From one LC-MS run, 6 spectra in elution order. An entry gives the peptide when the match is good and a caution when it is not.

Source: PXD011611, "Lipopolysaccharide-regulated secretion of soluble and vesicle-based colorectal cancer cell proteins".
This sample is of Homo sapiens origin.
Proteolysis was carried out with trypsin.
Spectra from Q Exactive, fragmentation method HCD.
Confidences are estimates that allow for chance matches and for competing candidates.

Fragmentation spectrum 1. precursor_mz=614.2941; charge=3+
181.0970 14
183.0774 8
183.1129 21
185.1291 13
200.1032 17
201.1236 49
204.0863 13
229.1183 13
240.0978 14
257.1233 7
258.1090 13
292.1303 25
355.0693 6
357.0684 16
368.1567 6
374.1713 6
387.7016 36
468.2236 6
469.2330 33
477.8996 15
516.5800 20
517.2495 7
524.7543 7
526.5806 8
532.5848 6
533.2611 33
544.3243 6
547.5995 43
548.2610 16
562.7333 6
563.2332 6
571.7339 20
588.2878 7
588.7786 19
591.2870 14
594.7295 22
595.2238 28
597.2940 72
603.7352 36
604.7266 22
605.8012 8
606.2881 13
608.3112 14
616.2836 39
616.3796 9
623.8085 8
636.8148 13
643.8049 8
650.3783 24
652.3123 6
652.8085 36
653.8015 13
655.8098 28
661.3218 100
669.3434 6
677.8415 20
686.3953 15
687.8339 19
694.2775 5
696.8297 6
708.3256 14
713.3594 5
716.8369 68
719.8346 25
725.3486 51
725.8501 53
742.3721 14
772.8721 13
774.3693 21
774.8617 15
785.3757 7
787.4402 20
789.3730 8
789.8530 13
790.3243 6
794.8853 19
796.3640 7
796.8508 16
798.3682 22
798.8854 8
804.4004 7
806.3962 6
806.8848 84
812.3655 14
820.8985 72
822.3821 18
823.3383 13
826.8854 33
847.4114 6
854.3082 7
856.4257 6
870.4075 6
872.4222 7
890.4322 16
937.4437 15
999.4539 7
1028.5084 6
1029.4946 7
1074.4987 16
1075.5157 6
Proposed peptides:
1) EVYQQQQYGSGGR[+14.0157]GNR: 0.80
2) EVYQQQQYGSGGRGNR[+14.0157]: 0.10
The doubt is over which residue is modified.
What each peak is (top candidate): y8++ 387.7016 | y9 937.4437 | y9++ 469.2330 | y10++ 533.2611 | y11++ 597.2940 | y12++ 661.3218 | y13++ 725.3486 | y14++ 806.8848 | y15++ 856.4257 | b2 229.1183 | y10-NH3++ 524.7543 | y11-H2O++ 588.2878 | y11-NH3++ 588.7786 | y12-H2O++ 652.3123 | y12-NH3++ 652.8085 | y13-NH3++ 716.8369 | y14-NH3++ 798.3682 | y15-H2O++ 847.4114 | b3-H2O 374.1713 | a2 201.1236 | y13++ M+1 725.8501

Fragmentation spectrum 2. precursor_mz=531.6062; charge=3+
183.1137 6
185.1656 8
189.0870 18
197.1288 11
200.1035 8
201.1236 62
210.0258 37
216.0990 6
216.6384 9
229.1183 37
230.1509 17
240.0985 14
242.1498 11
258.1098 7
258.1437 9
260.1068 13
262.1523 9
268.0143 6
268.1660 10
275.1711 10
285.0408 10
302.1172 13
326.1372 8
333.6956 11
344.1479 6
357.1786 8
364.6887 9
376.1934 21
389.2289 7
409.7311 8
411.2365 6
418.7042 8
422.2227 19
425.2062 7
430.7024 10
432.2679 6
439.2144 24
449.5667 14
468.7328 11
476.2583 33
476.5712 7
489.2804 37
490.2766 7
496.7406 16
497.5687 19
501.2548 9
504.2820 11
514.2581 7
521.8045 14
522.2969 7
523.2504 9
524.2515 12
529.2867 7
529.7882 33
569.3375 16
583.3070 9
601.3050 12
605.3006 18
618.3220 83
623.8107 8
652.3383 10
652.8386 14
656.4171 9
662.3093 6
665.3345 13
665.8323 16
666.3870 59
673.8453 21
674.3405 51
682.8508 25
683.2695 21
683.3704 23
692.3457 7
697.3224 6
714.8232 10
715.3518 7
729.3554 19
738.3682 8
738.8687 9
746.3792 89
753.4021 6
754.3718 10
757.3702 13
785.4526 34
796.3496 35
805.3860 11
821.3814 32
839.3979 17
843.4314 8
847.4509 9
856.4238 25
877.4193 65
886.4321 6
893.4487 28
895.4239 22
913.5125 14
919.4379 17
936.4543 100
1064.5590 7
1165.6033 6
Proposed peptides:
1) VEQATKPSFESGR[+0.9840]R: 0.85
PTMs: citrullination on R13
Bonds covered: 9 of 13
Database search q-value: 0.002
What each peak is: y3 389.2289 | y4 476.2583 | y5 605.3006 | y7 839.3979 | y8 936.4543 | y8++ 468.7328 | y9 1064.5590 | y10 1165.6033 | y10++ 583.3070 | y12++ 682.8508 | b2 229.1183 | b3 357.1786 | y7-H2O 821.3814 | y8-NH3 919.4379 | y12-H2O++ 673.8453 | y12-NH3++ 674.3405 | y13-H2O++ 738.3682 | y13-NH3++ 738.8687 | a2 201.1236

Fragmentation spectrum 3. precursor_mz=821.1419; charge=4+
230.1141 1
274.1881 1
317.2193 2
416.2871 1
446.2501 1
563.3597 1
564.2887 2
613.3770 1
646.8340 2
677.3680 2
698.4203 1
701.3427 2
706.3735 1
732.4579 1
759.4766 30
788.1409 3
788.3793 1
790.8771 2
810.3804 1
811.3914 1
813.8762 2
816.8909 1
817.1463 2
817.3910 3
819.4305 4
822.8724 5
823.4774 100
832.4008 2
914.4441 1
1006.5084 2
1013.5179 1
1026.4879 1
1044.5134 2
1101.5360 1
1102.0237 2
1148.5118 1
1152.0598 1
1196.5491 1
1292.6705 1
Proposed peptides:
1) KTQTVC[+57.0215]NFTDGALVQHQEW[+31.9898]DGKESTITR: 0.35
What each peak is: y6 706.3735 | y8++ 446.2501 | y9 1006.5084 | y19++ 1101.5360 | y20++ 1152.0598 | y21+++ 817.3910 | b7 832.4008 | y15-H2O++ 914.4441 | b6-NH3 701.3427 | p-NH3++++ 816.8909 | p-NH3++++ M+1 817.1463

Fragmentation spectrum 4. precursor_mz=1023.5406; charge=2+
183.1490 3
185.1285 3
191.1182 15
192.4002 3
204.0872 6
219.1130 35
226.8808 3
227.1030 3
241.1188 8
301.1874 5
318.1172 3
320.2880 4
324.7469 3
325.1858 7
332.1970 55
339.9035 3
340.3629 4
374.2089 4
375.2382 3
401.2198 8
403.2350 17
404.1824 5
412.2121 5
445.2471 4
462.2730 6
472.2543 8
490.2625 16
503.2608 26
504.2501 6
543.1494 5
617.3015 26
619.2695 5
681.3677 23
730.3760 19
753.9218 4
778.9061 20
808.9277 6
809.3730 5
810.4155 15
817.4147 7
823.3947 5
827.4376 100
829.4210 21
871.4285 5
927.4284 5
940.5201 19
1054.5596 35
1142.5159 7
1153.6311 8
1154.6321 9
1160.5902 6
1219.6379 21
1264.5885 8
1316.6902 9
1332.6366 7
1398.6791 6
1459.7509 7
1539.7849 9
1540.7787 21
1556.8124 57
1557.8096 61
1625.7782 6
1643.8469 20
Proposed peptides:
1) AFLASPE[+14.0157]YVNLPINGNGKQ: 0.85
PTMs: methylation on E7
Bonds covered: 13 of 18
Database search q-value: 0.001
What each peak is: y5 503.2608 | y6 617.3015 | y8 827.4376 | y9 940.5201 | y10 1054.5596 | y11 1153.6311 | y13 1459.7509 | y14 1556.8124 | y14++ 778.9061 | y15 1643.8469 | b2 219.1130 | b3 332.1970 | b4 403.2350 | b5 490.2625 | b7 730.3760 | b11 1219.6379 | b12 1316.6902 | y8-NH3 810.4155 | y14-NH3 1539.7849 | b5-H2O 472.2543 | a2 191.1182 | a4 375.2382 | a5 462.2730 | internal LA 185.1285 | internal PE[+14.0157] 241.1188 | internal NLP 325.1858 | internal PE[+14.0157]Y 404.1824 | y11 M+1 1154.6321 | y14 M+1 1557.8096

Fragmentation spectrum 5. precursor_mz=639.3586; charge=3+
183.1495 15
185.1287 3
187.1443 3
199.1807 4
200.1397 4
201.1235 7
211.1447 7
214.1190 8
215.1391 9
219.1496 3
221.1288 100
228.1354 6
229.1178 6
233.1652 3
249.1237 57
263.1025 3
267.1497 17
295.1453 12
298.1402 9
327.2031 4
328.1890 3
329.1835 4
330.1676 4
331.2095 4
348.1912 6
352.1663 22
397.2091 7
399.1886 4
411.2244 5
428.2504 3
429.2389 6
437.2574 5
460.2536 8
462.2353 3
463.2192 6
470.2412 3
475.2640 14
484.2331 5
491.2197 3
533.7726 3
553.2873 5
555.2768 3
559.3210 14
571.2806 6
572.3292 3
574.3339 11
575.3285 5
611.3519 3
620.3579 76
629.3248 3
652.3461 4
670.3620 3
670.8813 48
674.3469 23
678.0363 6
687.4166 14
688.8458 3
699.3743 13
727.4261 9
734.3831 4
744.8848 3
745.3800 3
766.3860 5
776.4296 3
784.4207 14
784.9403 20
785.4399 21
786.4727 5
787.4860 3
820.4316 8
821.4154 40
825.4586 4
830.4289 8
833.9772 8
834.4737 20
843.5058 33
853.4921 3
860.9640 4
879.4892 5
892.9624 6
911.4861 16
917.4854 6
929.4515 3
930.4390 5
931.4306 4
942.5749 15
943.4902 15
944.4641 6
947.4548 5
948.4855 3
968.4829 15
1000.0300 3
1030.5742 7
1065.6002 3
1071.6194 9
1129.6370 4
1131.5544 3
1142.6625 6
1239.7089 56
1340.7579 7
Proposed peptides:
1) TFVN[+0.9840]ITPAEVGVLVGKDR: 0.80
2) TFVNITPAEVGVLVGKDR via the M+1 peak: 0.15
The 1 Da shift has two readings: isotope or deamidation.
What each peak is (top candidate): y4 475.2640 | y5 574.3339 | y6 687.4166 | y8 843.5058 | y9 942.5749 | y10 1071.6194 | y11 1142.6625 | y12 1239.7089 | y12++ 620.3579 | y13 1340.7579 | y13++ 670.8813 | y14++ 727.4261 | y15++ 784.9403 | y16++ 834.4737 | b2 249.1237 | b3 348.1912 | b4 463.2192 | y12-H2O++ 611.3519 | y15-NH3++ 776.4296 | a2 221.1288 | internal IT-CO 187.1443 | internal N[+0.9840]I-CO 201.1235 | internal IT 215.1391 | internal N[+0.9840]I 229.1178 | internal PAE 298.1402 | internal VN[+0.9840]I 328.1890 | internal N[+0.9840]IT 330.1676 | internal PAEV 397.2091 | internal TPAE 399.1886 | internal VN[+0.9840]IT 429.2389 | y15++ M+1 785.4399

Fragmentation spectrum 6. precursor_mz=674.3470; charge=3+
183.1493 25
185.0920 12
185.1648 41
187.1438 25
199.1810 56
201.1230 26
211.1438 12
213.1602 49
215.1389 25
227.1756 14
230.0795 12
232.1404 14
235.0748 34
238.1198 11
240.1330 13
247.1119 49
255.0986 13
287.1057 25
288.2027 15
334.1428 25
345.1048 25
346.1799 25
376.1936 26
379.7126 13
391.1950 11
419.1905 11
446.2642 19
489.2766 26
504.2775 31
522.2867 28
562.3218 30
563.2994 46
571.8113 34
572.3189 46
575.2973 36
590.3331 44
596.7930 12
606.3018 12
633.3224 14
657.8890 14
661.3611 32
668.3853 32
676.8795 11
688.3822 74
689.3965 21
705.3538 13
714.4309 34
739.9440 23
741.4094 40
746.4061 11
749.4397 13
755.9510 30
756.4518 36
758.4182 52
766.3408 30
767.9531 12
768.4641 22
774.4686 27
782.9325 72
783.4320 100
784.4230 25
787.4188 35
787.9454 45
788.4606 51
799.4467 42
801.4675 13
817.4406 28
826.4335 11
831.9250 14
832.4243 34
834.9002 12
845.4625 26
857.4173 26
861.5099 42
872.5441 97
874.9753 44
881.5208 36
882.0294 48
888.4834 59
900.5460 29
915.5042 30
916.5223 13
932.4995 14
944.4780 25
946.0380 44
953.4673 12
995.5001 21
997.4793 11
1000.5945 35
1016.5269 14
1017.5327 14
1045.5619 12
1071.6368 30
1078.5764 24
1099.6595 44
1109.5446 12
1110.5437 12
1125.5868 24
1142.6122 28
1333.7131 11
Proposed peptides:
1) FAEAFEAIPR[+0.9840]ALAENSGVK: 0.40
What each peak is: y5 504.2775 | y6 633.3224 | y8 817.4406 | y9 888.4834 | y10 1045.5619 | y11 1142.6122 | y11++ 571.8113 | b4 419.1905 | b7 766.3408 | y11-NH3 1125.5868 | y11-NH3++ 563.2994 | a4 391.1950